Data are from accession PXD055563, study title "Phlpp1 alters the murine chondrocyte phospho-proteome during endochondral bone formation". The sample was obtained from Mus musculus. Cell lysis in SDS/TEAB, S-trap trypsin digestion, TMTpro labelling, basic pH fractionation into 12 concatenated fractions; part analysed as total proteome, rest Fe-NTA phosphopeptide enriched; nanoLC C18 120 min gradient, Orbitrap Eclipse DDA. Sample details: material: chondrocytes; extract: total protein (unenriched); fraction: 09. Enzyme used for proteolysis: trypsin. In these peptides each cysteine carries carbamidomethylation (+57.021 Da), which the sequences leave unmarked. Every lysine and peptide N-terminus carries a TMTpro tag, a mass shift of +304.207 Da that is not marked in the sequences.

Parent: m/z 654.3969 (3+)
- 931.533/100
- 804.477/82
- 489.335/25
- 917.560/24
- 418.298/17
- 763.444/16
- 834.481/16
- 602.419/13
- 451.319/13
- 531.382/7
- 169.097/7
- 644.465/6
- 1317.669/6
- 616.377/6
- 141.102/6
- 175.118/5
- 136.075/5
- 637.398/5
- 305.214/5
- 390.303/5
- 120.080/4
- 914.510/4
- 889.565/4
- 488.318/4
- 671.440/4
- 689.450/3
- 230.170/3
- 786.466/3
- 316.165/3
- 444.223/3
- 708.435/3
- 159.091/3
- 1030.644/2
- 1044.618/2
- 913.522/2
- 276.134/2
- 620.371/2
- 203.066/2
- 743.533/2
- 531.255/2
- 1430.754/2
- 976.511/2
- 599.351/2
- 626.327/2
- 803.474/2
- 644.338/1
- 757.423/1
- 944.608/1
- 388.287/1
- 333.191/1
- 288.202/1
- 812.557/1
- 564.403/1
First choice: IALSDLIPAFQSLLR, secure, 99%
Modifications: only the fixed ones | Formula: C85[13C]7H154N20[15N]2O24 | Calculated mass: 1960.1682 Da | Precursor error: +0.3 ppm | Matched intensity: 84% | Backbone bonds with an ion: 13 of 14 | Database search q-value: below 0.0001 | Organism: Mus musculus | Order taken from the database: S12-L13
Peak labels: y1 = 175.118 | y2 = 288.202 | y4 = 488.318 | y5 = 616.377 | y6 = 763.444 | y7 = 834.481 | y8 = 931.533 | y9 = 1044.618 | b1 = 418.298 | b2 = 489.335 | b3 = 602.419 | b4 = 689.450 | b5 = 804.477 | b6 = 917.560 | b7 = 1030.644 | y5-NH3 = 599.351 | y8-H2O = 913.522 | y8-NH3 = 914.510 | b4-H2O = 671.440 | b5-H2O = 786.466 | a1 = 390.303 | a6 = 889.565 | PA-CO internal = 141.102 | PA internal = 169.097 | SD internal = 203.066 | FQ internal = 276.134 | PAF internal = 316.165 | PAFQ internal = 444.223 | PAFQS internal = 531.255 | PAFQSL internal = 644.338 | immonium F = 120.080 | whole tag = 305.214